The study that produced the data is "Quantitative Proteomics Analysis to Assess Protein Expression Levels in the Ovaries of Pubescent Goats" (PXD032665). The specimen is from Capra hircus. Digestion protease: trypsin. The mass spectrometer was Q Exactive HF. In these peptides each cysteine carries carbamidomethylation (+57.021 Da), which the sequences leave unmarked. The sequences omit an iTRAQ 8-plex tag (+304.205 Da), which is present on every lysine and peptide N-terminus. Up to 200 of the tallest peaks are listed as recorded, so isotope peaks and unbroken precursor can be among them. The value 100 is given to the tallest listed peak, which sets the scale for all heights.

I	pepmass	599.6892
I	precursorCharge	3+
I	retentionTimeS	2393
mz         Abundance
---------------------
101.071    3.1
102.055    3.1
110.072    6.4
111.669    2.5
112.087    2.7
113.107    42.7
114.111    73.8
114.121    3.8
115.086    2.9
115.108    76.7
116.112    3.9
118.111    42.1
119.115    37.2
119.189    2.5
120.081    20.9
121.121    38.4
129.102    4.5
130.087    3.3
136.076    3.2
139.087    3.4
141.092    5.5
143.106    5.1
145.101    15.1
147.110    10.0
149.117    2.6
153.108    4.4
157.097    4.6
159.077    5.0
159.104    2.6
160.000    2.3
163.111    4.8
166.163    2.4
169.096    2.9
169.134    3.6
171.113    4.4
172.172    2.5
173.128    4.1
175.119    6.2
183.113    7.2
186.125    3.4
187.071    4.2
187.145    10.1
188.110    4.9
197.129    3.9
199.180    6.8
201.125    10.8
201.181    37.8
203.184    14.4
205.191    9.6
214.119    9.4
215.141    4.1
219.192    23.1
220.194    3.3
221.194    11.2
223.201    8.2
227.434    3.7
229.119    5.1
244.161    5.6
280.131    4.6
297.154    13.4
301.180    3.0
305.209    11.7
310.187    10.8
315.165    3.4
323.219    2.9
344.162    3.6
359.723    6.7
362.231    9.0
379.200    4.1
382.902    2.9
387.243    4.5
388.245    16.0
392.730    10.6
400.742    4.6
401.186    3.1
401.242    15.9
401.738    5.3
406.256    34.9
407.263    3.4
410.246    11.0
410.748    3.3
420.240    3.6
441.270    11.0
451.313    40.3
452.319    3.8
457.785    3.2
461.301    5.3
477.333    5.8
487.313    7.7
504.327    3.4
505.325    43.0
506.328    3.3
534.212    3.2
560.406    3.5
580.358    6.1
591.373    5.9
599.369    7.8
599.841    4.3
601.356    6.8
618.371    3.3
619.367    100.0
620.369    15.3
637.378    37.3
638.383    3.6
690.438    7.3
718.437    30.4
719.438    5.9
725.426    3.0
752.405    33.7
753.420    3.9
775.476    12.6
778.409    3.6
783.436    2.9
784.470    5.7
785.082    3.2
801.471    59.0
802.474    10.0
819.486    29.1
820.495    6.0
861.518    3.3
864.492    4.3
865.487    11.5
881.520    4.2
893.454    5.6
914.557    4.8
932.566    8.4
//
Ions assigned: 451.313 [y1 +K], 580.358 [y2 +E], 637.378 [y3 +G], 752.405 [y4 +D], 865.487 [y5 +I], 406.256 [b1 +T], 505.325 [b2 +V], 619.367 [b3 +N], 718.437 [b4 +V], 819.486 [b5 +T], 932.566 [b6 +I], 310.187 [y3-H2O++], 487.313 [b2-H2O], 601.356 [b3-H2O], 801.471 [b5-H2O], 914.557 [b6-H2O], 477.333 [a2], 591.373 [a3], 690.438 [a4], 159.077 [internal GE-CO], 187.071 [internal GE], 214.119 [internal VN], 297.154 [internal NVT-H2O], 315.165 [internal NVT], 102.055 [E immonium], 305.209 [intact tag], 113.107 [reporter], 114.111 [reporter], 114.121 [reporter], 115.108 [reporter], 116.112 [reporter], 118.111 [reporter], 119.115 [reporter], 121.121 [reporter], 407.263 [b1 M+1], 452.319 [y1 M+1], 506.328 [b2 M+1], 620.369 [b3 M+1], 638.383 [y3 M+1], 719.438 [b4 M+1], 802.474 [b5-H2O M+1], 820.495 [b5 M+1]
Candidate sequences: {"TVNVTIIDGEK": "99%"}
Modifications: only the fixed ones; Chemical formula: C65[13C]14H137N19[15N]2O25; Theoretical neutral mass: 1796.0505 Da; Share of listed intensity explained: 63%; Backbone bonds with an ion: 10 of 10; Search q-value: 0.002; Observed mass: 1796.046 Da; Specificity: one end was not made by the enzyme